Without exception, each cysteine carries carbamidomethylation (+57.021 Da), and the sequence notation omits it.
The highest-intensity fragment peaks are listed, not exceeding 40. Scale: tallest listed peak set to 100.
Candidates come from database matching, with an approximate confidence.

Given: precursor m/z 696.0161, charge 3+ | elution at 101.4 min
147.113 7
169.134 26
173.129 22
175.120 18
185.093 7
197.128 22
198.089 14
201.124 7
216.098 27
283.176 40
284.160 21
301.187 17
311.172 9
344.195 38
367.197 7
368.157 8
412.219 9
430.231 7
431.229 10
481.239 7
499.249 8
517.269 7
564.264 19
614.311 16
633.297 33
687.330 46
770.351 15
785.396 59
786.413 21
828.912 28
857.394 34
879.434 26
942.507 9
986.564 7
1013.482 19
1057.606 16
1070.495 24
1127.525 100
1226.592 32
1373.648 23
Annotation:
1127.525: y12+
785.396: y16++
687.330: y14++
344.195: internal PVF
857.394: y8+
633.297: y6+
1226.592: y13+
828.912: y17++
216.098: b3+
169.134: internal PV-CO
879.434: y18++
1070.495: y11+
1373.648: y14+
197.128: internal PV
173.129: internal SI-CO
284.160: internal SPV
564.264: y12++
1013.482: y10+
175.120: y1+
614.311: b7+
770.351: y7+
198.089: b3-H2O+
431.229: internal SPVF
311.172: b4-H2O+
412.219: b5-H2O+
499.249: b6-H2O+
517.269: b6+
201.124: internal SI
430.231: b5+
185.093: internal SP
Best hit: AGSITSPVFVGGGVSHGATNN[+0.9840]R
Reliability: 80%
Alternatives: AGSITSPVFVGGGVSHGATN[+0.9840]NR - 15%
These differ only in where the modification sits.
From protein: Large ribosomal subunit protein uL4 (rplD, P56032)
Protein's organism: Helicobacter pylori

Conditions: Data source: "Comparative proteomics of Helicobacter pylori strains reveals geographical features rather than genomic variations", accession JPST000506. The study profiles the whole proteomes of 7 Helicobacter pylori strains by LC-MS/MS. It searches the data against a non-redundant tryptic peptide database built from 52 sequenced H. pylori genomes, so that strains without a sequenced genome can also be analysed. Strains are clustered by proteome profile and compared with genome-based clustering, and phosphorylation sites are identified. The sample: organism: Helicobacter pylori. Protease used: trypsin.